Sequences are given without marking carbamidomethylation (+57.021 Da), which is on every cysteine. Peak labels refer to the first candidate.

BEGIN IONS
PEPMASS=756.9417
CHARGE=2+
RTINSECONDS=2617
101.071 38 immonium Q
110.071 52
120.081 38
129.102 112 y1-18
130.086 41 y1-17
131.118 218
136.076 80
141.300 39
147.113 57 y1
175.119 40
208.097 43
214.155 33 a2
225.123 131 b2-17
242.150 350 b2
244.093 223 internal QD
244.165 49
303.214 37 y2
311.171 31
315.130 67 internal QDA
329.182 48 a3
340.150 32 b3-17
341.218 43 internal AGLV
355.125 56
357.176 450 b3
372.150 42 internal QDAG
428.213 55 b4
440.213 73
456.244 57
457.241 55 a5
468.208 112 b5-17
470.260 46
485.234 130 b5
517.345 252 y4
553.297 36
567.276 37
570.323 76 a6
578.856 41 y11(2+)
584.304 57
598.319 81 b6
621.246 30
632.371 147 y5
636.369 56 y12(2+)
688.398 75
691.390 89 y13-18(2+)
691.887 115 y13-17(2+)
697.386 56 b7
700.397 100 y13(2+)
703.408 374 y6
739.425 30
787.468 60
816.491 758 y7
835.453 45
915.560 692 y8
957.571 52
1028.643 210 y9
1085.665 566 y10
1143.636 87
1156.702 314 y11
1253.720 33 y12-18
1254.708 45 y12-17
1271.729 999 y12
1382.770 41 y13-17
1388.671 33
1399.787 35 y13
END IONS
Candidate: IQDAGLVLADTLRK (confidence 99%)
Modifications: none | Formula: C66H117N19O21 | Error: +1.1 ppm | Bonds covered: 12 of 13 | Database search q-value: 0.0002 | Protein match: Hydroxyacid-oxoacid transhydrogenase, mitochondrial (ADHFE1, Q8IWW8) | Protein positions: 396-409 | Species: Homo sapiens | Neutral mass: 1511.869 Da | Residues the ladder does not order: T11-L12

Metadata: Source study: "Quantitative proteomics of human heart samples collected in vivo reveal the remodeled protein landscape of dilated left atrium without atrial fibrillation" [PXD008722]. Sample from Homo sapiens. Digestion of the proteins employed trypsin. How were the spectra acquired? On Q Exactive, using HCD.